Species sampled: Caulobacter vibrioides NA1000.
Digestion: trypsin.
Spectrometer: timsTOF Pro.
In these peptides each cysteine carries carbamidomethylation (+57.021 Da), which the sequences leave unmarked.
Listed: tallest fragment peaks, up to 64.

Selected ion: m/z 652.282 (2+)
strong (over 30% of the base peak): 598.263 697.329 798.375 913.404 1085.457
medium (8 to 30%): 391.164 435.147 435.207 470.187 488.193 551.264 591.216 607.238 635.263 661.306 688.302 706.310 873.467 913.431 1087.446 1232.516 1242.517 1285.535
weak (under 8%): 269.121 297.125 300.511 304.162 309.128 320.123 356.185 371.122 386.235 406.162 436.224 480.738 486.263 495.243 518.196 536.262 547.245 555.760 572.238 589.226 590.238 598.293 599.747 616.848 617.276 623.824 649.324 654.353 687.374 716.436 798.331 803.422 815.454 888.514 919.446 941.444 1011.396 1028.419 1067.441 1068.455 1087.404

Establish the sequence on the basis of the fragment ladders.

At charge 2+, a precursor m/z of 652.282 gives a neutral mass of 1302.549 Da.

In the y series, reading runs from the C-terminus and begins at water plus a proton (19.018):
y2 304.162: +285.144 = a gap (could be E + R, or V + W, in either order)
y3 435.207: +131.045 = M
y4 598.263: +163.056 = Y
y5 697.329: +99.066 = V
y6 798.375: +101.046 = T
y7 913.404: +115.029 = D
y8 1028.419: +115.015 = D
y9 1085.457: +57.038 = G
y10 1232.516: +147.059 = F
From the last y ion to the intact peptide (MH+): 71.04 = A

b series (read from the N-terminus; start 1.007, a proton):
b 391.164: +390.157 = a stretch of undetermined residues
b 607.238: +216.074 = a gap (could be D + T, or E + S, in either order)
b 706.310: +99.072 = V

So far the sequence reads AFGDDTVYM[gap 285.144], with masses in place of the unread parts.

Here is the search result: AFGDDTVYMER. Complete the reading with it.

- ER: calculated 285.144, observed 285.144
Whole peptide: calculated 1302.555 Da, measured 1302.549.

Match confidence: near certain, 99%
Assigned peaks:
y2: 304.162
internal FGD: 320.123
b4: 391.164
internal FGDD: 435.147
y3: 435.207
b6-H2O: 589.226
y4: 598.263
b6: 607.238
b7-H2O: 688.302
y5: 697.329
b7: 706.310
y6: 798.375
y7: 913.404
y8-NH3: 1011.396
y8: 1028.419
y9-H2O: 1067.441
y9: 1085.457
y10: 1232.516